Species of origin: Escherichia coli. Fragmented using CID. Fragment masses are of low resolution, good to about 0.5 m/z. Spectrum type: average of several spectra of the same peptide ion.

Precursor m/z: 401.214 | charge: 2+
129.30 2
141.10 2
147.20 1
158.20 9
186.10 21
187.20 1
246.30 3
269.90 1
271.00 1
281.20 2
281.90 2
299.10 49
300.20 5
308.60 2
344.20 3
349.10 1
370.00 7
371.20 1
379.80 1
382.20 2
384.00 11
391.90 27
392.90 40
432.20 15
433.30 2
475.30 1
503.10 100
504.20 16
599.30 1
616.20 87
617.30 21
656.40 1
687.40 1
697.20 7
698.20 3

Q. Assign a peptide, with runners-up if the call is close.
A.
1. NALANNGK, 99%

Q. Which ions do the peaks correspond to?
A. 158.20 = a2; 186.10 = b2 or y2-H2O; 281.90 = b3-NH3; 299.10 = b3; 344.20 = y7++; 370.00 = b4; 391.90 = parent-H2O++; 432.20 = y4; 433.30 = y4 iso1; 503.10 = y5; 504.20 = y5 iso1; 616.20 = y6; 617.30 = y6 iso1

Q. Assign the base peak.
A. m/z 503.10 is assigned as y5, that is, the last 5 residues (ANNGK), charge 1+.

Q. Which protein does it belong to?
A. Penicillin-binding protein activator LpoB (lpoB, P0AB38), residues 127 to 134.

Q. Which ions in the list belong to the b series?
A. b3 and b4.